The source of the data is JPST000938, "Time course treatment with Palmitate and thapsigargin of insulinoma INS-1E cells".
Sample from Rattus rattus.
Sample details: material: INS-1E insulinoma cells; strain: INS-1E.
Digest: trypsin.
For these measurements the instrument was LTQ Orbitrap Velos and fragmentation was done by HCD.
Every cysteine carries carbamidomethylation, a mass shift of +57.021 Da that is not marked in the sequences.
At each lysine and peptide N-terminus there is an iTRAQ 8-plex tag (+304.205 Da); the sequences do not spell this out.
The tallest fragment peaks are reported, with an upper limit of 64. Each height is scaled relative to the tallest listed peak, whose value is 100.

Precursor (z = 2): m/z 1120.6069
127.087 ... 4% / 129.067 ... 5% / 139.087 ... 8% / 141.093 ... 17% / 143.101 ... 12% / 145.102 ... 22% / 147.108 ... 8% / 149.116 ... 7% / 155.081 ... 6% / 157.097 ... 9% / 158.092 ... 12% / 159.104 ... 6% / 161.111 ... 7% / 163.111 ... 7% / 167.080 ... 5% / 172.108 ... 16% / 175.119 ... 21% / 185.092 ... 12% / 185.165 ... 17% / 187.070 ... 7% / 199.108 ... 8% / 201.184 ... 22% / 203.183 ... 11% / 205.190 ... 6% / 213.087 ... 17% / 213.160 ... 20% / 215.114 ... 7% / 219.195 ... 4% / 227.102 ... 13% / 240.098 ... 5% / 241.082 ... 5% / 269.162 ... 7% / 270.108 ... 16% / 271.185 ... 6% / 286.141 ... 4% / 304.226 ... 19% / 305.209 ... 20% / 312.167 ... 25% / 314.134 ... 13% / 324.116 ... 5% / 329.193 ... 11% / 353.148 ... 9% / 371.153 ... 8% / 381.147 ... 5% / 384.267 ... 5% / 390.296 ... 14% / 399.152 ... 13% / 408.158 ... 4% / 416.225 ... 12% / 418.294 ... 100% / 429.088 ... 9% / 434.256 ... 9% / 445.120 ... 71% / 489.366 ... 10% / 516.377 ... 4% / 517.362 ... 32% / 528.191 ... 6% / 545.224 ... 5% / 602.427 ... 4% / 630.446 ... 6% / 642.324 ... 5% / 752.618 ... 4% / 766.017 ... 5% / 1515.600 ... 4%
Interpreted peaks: 175.119 y1 +R, 329.193 y3 +PG, 416.225 y4 +S, 642.324 y6 +PE, 418.294 b1 +L, 517.362 b2 +V, 630.446 b3 +L, 158.092 y1-NH3, 215.114 y2-NH3, 312.167 y3-NH3, 390.296 a1, 489.366 a2, 270.108 internal PDG, 314.134 internal PES, 371.153 internal ESPG, 399.152 internal PDGE, 528.191 internal PDGEE, 305.209 cleaved tag
Possible identities:
1. LVLVLPDGEEQTPESPGR - strong
Mods: only the fixed ones; Molecular formula: C91[13C]7H162N25[15N]O33; Precursor error: -0.5 ppm; Share of listed intensity explained: 42%; Precursor neutral mass: 2239.199 Da